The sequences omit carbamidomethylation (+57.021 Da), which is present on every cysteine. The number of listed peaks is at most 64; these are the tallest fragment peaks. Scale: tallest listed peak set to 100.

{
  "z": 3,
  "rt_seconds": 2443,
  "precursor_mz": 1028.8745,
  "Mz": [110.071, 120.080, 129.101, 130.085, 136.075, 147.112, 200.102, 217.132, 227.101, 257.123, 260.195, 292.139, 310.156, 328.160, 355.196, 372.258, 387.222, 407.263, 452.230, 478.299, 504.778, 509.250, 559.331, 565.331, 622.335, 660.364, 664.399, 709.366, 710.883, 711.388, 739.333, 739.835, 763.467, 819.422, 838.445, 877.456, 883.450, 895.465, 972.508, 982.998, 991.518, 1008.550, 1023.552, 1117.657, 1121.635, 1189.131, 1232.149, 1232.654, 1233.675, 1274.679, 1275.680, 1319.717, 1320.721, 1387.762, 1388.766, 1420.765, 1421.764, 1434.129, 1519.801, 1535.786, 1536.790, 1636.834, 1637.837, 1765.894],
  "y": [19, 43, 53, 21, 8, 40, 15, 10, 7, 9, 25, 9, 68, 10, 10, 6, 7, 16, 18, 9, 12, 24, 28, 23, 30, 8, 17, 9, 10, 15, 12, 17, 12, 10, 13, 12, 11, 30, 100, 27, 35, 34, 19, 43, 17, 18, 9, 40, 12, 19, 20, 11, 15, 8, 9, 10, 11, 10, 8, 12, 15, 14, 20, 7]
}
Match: LGPK(bio)SSVLIAQQTDTSDPEKVVSAFLK
Probability correct: 25%
Runners-up: something unlisted - 75%
Peak labels:
immonium F: 120.080
y1-H2O: 129.101
y1-NH3: 130.085
y1: 147.112
int AQ: 200.102
int PE: 227.101
int QQ: 257.123
y2: 260.195
int AQQ: 328.160
int PEK: 355.196
int SSVL: 387.222
y3: 407.263
int PK(bio): 452.230
y4: 478.299
b8^2: 504.778
int GPK(bio): 509.250
y10^2: 559.331
y5: 565.331
b4: 622.335
y12^2: 660.364
y6: 664.399
b5: 709.366
y13^2: 710.883
y13^2 M+1: 711.388
y7: 763.467
int PK(bio)SSVL: 838.445
b7-H2O: 877.456
b15^2: 883.450
b7: 895.465
b8-NH3: 991.518
b8: 1008.550
y10: 1117.657
b9: 1121.635
y23^2: 1232.149
y12: 1319.717
b11: 1320.721
y13: 1420.765
y13 M+1: 1421.764
y14: 1535.786
y14 M+1: 1536.790
y15: 1636.834
y15 M+1: 1637.837
b15: 1765.894

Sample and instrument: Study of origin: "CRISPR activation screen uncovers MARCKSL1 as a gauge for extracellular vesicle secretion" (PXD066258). Source organism: Homo sapiens. Proteins were digested with trypsin. Fragmentation = HCD.